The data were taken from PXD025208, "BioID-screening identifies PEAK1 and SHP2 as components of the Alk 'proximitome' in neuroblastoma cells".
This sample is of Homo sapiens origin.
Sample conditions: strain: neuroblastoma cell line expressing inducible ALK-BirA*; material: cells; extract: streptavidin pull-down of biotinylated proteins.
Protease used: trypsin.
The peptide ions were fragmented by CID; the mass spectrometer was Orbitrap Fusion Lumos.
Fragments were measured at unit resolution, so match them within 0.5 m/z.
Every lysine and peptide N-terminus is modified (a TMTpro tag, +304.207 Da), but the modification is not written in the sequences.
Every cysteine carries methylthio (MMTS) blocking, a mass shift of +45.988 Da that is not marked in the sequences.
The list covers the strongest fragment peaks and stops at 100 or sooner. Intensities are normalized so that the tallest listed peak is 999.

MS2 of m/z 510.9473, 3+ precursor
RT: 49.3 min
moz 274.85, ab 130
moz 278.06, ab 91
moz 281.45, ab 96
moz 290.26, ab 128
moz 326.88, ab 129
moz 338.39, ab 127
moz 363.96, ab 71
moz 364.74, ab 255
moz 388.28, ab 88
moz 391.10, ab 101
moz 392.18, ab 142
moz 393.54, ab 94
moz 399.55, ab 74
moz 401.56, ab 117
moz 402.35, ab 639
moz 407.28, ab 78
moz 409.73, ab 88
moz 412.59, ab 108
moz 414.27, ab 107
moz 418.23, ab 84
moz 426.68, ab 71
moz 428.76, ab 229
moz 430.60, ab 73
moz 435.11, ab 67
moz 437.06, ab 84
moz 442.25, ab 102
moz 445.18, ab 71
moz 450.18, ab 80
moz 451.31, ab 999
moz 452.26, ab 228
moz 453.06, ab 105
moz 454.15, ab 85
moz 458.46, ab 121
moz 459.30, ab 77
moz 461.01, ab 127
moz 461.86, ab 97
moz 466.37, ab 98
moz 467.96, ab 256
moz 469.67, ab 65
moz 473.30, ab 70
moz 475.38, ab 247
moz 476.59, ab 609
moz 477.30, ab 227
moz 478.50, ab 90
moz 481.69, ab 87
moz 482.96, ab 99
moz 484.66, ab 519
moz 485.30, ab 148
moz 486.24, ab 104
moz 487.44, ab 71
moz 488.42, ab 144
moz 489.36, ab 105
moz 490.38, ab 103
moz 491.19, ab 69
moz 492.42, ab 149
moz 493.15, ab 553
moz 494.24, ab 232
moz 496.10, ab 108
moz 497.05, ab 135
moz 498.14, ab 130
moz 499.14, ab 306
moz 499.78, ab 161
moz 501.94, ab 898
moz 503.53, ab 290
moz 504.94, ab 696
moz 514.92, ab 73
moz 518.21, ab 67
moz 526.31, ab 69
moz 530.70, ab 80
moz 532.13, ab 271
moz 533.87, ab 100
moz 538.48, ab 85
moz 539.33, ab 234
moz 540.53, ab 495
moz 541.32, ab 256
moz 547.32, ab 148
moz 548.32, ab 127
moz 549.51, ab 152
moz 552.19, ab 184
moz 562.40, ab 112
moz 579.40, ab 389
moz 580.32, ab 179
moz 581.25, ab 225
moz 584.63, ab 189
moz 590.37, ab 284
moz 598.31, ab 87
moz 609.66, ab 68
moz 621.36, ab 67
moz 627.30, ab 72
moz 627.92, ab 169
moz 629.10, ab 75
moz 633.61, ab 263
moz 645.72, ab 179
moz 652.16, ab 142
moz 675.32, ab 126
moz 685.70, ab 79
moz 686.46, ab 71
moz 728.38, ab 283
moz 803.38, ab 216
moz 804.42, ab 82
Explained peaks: 451.31: y1+; 579.40: y2+; 728.38: y3+; 428.76: y4++; 493.15: y5++; 418.23: b1+; 547.32: b2+; 675.32: b3+; 803.38: b4+; 402.35: b4++; 476.59: b5++; 540.53: b6++; 504.94: precursor-H2O+++; 452.26: y1+ 13C; 580.32: y2+ 13C; 804.42: b4+ 13C
Peptide: LEQQCQK (very strong)
Share of listed intensity explained: 33%; Cleavages seen: 6 of 6; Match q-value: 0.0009; Precursor neutral mass: 1529.820 Da